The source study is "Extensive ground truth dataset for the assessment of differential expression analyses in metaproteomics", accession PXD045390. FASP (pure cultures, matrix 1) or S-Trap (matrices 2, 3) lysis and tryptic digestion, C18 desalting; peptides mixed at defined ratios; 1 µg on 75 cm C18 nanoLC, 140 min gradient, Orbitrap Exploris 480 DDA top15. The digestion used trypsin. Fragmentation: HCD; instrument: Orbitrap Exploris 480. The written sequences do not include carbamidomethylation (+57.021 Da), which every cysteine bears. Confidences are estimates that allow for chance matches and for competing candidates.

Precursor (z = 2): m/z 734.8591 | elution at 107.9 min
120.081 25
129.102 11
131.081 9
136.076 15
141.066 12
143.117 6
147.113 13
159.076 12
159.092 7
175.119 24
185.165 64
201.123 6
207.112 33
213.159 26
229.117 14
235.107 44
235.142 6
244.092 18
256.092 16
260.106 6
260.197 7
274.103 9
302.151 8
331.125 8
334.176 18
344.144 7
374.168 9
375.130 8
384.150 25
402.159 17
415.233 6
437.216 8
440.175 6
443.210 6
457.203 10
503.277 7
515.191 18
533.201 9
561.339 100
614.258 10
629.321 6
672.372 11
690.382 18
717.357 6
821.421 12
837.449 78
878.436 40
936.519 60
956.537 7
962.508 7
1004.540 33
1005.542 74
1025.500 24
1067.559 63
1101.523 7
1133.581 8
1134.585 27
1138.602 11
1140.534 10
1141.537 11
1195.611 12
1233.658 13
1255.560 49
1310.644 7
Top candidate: GTDGAMVFEPGFLK
Match probability: 99%
Mods: none | Elemental formula: C67H101N15O20S | Bond coverage: 10 of 13 | Residues the ladder does not order: G1-T2, P10-F12
Assignments: 561.339 is y5+; 837.449 is y7+; 1067.559 is y9+; 936.519 is y8+; 120.081 is immonium F; 384.150 is b5-H2O+; 515.191 is b6-H2O+; 244.092 is int. DGA; 690.382 is y6+; 402.159 is b5+; 256.092 is b3-H2O+; 147.113 is y1+; 159.076 is b2+; 141.066 is b2-H2O+; 1195.611 is y11+; 1138.602 is y10+; 672.372 is y6-H2O+; 129.102 is y1-H2O+; 614.258 is b7-H2O+; 131.081 is a2+; 374.168 is a5+; 274.103 is b3+; 533.201 is b6+; 331.125 is b4+; 375.130 is int. DGAM; 302.151 is int. AMV; 260.197 is y2+; 1310.644 is y12+; 415.233 is int. PGFL; 260.106 is int. GAM
Probable co-eluting peptide: VLDDTYRSEVDR (2+), giving 175.119 is y1+; 213.159 is b2+; 443.210 is b4+; 1025.500 is y8+; 1140.534 is y9+; 1255.560 is y10+